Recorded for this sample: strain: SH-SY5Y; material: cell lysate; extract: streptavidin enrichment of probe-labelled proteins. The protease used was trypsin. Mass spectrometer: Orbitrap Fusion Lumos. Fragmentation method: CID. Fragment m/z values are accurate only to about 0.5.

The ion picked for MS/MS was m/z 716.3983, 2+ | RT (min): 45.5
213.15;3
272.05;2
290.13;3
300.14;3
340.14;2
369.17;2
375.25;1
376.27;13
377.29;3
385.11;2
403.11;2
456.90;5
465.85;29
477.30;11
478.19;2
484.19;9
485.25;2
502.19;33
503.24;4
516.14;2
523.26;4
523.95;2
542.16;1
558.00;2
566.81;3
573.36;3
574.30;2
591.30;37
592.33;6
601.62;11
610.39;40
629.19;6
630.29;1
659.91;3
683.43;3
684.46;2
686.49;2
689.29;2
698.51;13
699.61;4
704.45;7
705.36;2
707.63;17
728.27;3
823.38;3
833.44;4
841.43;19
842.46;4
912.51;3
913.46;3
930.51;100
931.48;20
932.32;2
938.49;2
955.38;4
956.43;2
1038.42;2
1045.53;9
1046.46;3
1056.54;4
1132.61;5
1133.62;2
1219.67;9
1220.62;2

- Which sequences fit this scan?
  {"LVSSDPEINTK[TMT6plex]": "confident"}

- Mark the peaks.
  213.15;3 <b2+>
272.05;2 <a3+>
290.13;3 <unknown>
300.14;3 <b3+>
340.14;2 <unknown>
369.17;2 <unknown>
375.25;1 <unknown>
376.27;13 <y1+>
377.29;3 <y1+ isotope>
385.11;2 <unknown>
403.11;2 <unknown>
456.90;5 <unknown>
465.85;29 <y6++>
477.30;11 <y2+>
478.19;2 <y2+ isotope>
484.19;9 <b5-H2O+>
485.25;2 <b5-H2O+ isotope>
502.19;33 <b5+>
503.24;4 <b5+ isotope>
516.14;2 <unknown>
523.26;4 <y7++>
523.95;2 <unknown>
542.16;1 <unknown>
558.00;2 <unknown>
566.81;3 <y8++>
573.36;3 <y3-H2O+>
574.30;2 <unknown>
591.30;37 <y3+>
592.33;6 <y3+ isotope>
601.62;11 <unknown>
610.39;40 <y9++>
629.19;6 <unknown>
630.29;1 <unknown>
659.91;3 <y10++>
683.43;3 <unknown>
684.46;2 <unknown>
686.49;2 <unknown>
689.29;2 <unknown>
698.51;13 <unknown>
699.61;4 <unknown>
704.45;7 <y4+>
705.36;2 <y4+ isotope>
707.63;17 <precursor-H2O++>
728.27;3 <b7+>
823.38;3 <b8-H2O+>
833.44;4 <y5+>
841.43;19 <b8+>
842.46;4 <b8+ isotope>
912.51;3 <y6-H2O+>
913.46;3 <unknown>
930.51;100 <y6+>
931.48;20 <y6+ isotope>
932.32;2 <unknown>
938.49;2 <unknown>
955.38;4 <b9+>
956.43;2 <b9+ isotope>
1038.42;2 <unknown>
1045.53;9 <y7+>
1046.46;3 <y7+ isotope>
1056.54;4 <b10+>
1132.61;5 <y8+>
1133.62;2 <y8+ isotope>
1219.67;9 <y9+>
1220.62;2 <y9+ isotope>

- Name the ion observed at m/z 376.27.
  m/z 376.27 is identified as y1+, representing the last residue (K), charge 1+.

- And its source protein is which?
  Nuclear migration protein nudC (NUDC, Q9Y266), residues 257 to 267.

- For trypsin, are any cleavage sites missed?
  None were missed.